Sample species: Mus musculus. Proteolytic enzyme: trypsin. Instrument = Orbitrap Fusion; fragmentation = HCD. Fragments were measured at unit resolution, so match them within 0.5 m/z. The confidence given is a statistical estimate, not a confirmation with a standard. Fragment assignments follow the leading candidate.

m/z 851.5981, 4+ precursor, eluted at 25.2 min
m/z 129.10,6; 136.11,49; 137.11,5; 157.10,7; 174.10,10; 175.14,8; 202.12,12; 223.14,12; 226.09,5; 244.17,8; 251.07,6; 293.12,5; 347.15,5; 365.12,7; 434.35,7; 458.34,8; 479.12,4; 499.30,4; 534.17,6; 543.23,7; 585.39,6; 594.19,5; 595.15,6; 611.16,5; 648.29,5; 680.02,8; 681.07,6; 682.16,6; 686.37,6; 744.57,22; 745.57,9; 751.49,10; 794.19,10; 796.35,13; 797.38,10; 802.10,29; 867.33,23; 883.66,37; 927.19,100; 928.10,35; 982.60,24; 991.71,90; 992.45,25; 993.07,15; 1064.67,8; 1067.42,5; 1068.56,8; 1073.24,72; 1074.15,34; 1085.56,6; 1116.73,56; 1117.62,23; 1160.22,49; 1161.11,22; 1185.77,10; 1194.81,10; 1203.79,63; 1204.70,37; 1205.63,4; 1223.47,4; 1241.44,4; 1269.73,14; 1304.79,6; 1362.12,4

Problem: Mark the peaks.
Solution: y(1)-H2O at 129.10, imm(Y) at 136.11, a(2) at 174.10, b(2) at 202.12, y(2)-H2O at 226.09, y(2) at 244.17, y(5)^2+ at 293.12, b(3)-H2O at 347.15, b(3) at 365.12, b(4) at 479.12, y(5) at 585.39, b(5) at 594.19, y(11)^2+ at 680.02, y(12)^2+ at 744.57, b(7) at 796.35, y(13)^2+ at 802.10, b(8) at 867.33, y(14)^2+ at 883.66, y(15)^2+ at 927.19, y(16)-H2O^2+ at 982.60, y(16)^2+ at 991.71, b(10)-H2O at 1067.42, y(17)^2+ at 1073.24, b(10) at 1085.56, y(18)^2+ at 1116.73, y(19)^2+ at 1160.22, y(20)-H2O^2+ at 1194.81, y(20)^2+ at 1203.79, b(12)-H2O at 1241.44, y(22)^2+ at 1304.79, y(23)^2+ at 1362.12

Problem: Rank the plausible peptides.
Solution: NSYNDSDAMSSSYESYDEEEEEEKGRQPK
Chance of being right: 99%
Other contenders: nothing close